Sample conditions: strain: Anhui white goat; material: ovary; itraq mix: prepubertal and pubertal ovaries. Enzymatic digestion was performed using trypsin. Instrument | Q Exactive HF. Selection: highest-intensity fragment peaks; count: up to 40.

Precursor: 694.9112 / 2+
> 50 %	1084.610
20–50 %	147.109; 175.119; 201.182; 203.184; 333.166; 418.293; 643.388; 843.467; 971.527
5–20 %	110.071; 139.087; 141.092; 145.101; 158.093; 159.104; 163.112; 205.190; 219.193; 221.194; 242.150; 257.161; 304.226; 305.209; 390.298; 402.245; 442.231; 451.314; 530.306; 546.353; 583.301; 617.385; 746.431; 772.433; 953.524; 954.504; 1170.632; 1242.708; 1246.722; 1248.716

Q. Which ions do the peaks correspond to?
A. {"175.119": "y1", "402.245": "y4", "530.306": "y5", "643.388": "y6", "772.433": "y7", "843.467": "y8", "971.527": "y9", "418.293": "b1", "546.353": "b2", "617.385": "b3", "746.431": "b4", "158.093": "y1-NH3", "257.161": "y2-NH3", "953.524": "y9-H2O", "954.504": "y9-NH3", "390.298": "a1", "242.150": "internal LQ", "442.231": "internal QAEL"}

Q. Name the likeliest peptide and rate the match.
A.
1. [+304.2054]-LQAELQGAVR | 99%